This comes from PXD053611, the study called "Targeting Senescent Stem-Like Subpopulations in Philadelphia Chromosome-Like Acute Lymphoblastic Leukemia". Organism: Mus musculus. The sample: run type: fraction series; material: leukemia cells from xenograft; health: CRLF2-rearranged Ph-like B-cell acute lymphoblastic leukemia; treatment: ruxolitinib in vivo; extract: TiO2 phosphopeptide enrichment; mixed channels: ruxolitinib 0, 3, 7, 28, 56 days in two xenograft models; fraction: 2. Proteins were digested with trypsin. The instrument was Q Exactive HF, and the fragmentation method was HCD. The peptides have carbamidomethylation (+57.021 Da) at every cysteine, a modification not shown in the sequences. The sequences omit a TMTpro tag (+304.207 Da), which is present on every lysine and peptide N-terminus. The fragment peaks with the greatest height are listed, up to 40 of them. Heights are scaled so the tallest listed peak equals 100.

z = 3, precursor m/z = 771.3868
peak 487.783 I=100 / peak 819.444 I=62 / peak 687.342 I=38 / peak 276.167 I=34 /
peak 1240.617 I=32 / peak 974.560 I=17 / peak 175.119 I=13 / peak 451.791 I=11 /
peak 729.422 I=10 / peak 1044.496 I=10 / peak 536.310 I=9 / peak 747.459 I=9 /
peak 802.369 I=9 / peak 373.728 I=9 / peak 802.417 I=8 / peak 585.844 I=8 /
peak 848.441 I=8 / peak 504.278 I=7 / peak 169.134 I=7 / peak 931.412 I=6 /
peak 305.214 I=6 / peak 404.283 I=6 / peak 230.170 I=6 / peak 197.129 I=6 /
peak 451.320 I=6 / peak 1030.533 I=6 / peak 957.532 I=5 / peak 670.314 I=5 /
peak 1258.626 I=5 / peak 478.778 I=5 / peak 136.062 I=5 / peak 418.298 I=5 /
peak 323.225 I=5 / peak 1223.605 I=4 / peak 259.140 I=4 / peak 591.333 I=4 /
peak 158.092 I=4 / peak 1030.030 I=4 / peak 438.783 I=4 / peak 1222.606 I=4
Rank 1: VRGELDPVLEDNS(ph)VETR (0.99)
Elemental formula: C88[13C]7H160N25[15N]2O37P
Calculated monoisotopic mass: 2311.1382 Da
Error: +0.2 ppm
Share of listed intensity explained: 68%
Bond coverage: 8 of 16
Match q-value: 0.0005
Protein match: Latent-transforming growth factor beta-binding protein 2 (Ltbp2, O08999)
Location: 479-495
Fragment matches: 158.09 (y1-NH3), 169.13 (internal PV-CO), 175.12 (y1), 197.13 (internal PV), 259.14 (y2-NH3), 276.17 (y2), 305.21 (cleaved tag), 373.73 (b4(2+)), 404.28 (b1), 478.78 (b6-H2O(2+)), 487.78 (b6(2+)), 504.28 (y4), 536.31 (b7(2+)), 585.84 (b8(2+)), 687.34 (y6-H3PO4), 729.42 (b4-NH3), 802.37 (y7-H3PO4), 931.41 (y8-H3PO4), 957.53 (b6-NH3), 974.56 (b6), 1044.50 (y9-H3PO4), 1240.62 (y11-H3PO4)